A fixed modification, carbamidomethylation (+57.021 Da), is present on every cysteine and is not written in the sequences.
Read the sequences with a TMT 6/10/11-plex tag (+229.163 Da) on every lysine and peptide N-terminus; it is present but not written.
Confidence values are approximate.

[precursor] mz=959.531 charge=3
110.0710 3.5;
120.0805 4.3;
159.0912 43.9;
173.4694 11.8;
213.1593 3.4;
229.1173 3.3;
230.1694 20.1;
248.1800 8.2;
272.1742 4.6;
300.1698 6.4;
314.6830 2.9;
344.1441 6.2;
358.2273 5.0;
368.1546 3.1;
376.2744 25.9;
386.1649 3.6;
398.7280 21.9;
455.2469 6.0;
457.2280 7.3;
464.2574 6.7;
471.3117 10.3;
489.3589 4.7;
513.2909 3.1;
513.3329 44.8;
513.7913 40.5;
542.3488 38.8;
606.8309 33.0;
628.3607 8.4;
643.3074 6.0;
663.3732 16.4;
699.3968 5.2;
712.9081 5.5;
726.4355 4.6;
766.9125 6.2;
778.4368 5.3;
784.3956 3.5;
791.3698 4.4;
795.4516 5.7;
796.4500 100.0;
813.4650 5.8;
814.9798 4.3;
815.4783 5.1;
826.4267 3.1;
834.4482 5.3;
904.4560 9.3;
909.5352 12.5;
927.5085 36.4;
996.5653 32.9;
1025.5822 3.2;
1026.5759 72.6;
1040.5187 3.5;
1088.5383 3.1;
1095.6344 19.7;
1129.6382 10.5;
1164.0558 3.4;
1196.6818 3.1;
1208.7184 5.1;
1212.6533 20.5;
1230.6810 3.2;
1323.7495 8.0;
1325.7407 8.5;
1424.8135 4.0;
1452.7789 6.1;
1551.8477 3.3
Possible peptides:
- QIAPSSNVWLVEDIVSLPADHK | 0.99
Molecular formula: C125[13C]8H212N30[15N]2O38
Explained intensity: 74%
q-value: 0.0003
Taxon: Chaetomium thermophilum
Observed mass: 2875.571 Da
Annotation: 796.4500 (y5), 1026.5759 (b8), 513.3329 (y2), 159.0912 (immonium W), 542.3488 (b3), 927.5085 (b7), 996.5653 (y7), 376.2744 (y1), 398.7280 (y5++), 1212.6533 (b9), 230.1694 (whole tag), 1095.6344 (y8), 909.5352 (y6), 471.3117 (b2), 1325.7407 (b10), 628.3607 (y3), 1323.7495 (y10), 457.2280 (internal-LVED), 300.1698 (internal-WL), 344.1441 (internal-VED), 1452.7789 (y11), 813.4650 (b6), 795.4516 (b6-H2O), 778.4368 (y5-H2O), 699.3968 (y4), 1208.7184 (y9), 358.2273 (b1), 726.4355 (b5), 272.1742 (internal-WL-CO), 1424.8135 (b11), 386.1649 (internal-PSSN), 110.0710 (immonium H), 213.1593 (internal-LV), 229.1173 (internal-VE), 1551.8477 (y12), 314.6830 (y3++)

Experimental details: Organism: Thermochaetoides thermophila. Sample conditions: strain: CGMCC 3.17990; material: mycelium; medium: CCM medium; time: 3 days growth; temperature: 30, 50 and 55 °C mixed in one TMT set; fraction: 6. Proteolysis: trypsin. Instrument: Q Exactive Plus, HCD.